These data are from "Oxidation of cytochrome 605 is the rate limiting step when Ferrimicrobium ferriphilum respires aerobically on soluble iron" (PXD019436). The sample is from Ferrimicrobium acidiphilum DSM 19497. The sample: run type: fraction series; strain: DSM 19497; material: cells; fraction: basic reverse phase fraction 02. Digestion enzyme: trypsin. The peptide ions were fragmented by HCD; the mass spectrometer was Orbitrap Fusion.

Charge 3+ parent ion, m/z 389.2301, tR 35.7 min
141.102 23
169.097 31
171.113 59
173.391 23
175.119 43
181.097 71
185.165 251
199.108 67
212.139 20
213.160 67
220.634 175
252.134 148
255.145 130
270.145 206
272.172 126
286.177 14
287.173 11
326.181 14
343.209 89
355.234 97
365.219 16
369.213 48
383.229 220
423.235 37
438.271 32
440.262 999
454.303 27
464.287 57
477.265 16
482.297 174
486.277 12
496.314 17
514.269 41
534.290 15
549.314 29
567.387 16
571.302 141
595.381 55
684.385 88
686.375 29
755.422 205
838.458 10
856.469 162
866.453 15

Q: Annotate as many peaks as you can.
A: y1 +R (175.119) | y2 +P (272.172) | y3 +A (343.209) | y4 +P (440.262) | y4++ (220.634) | y5 +M (571.302) | y6 +L (684.385) | y7 +A (755.422) | y8 +T (856.469) | y9++ +P (477.265) | b2 +VI (213.160) | b5 +PTA (482.297) | b6 +L (595.381) | y2-NH3 (255.145) | y3-NH3 (326.181) | y4-NH3 (423.235) | y8-H2O (838.458) | b5-H2O (464.287) | a2 (185.165) | a5 (454.303) | a6 (567.387) | parent-H2O+++ (383.229) | int. PA-CO (141.102) | int. PA (169.097) | int. PT-CO (171.113) | int. PT-H2O (181.097) | int. PT (199.108) | int. PTA-H2O (252.134) | int. PTA (270.145) | int. TAL (286.177) | int. PTALM (514.269)

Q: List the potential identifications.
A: VIPTALMPAPR
Estimated probability: 99%

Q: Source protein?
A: Putative dihydroneopterin aldolase (folB, A0A0D8FUL9), residues 59 to 69.

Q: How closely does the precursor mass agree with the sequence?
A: The expected m/z is 389.2302, making the error -0.4 ppm.

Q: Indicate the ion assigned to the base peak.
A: The signal at m/z 440.262 corresponds to y4, namely the last 4 residues (PAPR), charge 1+.